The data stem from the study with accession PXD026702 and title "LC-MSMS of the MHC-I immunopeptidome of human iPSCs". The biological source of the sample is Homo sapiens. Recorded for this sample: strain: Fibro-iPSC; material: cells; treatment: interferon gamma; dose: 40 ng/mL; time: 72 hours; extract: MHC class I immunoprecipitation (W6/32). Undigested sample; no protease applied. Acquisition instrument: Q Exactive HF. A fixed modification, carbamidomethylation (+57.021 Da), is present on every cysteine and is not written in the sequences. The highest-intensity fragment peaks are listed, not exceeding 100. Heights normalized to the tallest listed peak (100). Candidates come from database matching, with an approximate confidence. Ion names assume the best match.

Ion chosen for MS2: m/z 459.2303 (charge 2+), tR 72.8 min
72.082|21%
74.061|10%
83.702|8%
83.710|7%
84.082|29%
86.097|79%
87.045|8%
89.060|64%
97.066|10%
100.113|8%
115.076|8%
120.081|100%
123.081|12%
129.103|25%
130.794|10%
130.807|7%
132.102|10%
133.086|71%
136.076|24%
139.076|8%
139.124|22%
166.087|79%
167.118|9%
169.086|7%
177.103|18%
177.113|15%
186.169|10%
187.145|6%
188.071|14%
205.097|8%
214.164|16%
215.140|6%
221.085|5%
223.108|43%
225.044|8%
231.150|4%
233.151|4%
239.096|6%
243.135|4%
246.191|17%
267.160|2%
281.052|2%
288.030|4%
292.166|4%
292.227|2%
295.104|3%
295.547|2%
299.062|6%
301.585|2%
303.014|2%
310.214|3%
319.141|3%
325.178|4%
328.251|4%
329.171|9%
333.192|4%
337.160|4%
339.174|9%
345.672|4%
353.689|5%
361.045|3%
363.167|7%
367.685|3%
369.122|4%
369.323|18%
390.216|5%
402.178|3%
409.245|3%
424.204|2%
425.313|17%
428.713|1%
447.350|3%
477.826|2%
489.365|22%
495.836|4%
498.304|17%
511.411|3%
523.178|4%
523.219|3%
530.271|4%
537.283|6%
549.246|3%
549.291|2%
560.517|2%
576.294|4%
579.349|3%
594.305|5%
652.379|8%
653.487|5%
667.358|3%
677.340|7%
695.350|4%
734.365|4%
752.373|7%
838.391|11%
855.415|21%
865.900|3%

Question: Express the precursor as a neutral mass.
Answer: 916.446 Da, found by subtracting 1.00728 from the m/z and multiplying the difference by 2.

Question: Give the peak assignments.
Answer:
| m/z | ion |
|---|---|
| 120.081 | F immonium |
| 166.087 | y(1) |
| 223.108 | y(2) |
| 84.082 | K-NH3 immonium |
| 74.061 | T immonium |
| 339.174 | b(7)-H2O(2+) |
| 205.097 | y(2)-H2O |
| 363.167 | y(4)-H2O |
| 752.373 | b(8) |
| 677.340 | b(7)-H2O |
| 537.283 | b(5) |
| 390.216 | b(4) |
| 594.305 | b(6) |
| 734.365 | b(8)-H2O |
| 333.192 | b(3) |
| 695.350 | b(7) |
| 576.294 | b(6)-H2O |
| 367.685 | b(8)-H2O(2+) |
| 667.358 | a(7) |

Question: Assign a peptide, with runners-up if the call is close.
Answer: KGFGFGTGF, near certain, 99%

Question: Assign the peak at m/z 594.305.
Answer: m/z: 594.305 | Ion: b(6) | Description: the first 6 residues (KGFGFG), charge 1+

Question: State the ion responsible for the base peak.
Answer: The ion at m/z 120.081 is F immonium, corresponding to the immonium ion of phenylalanine.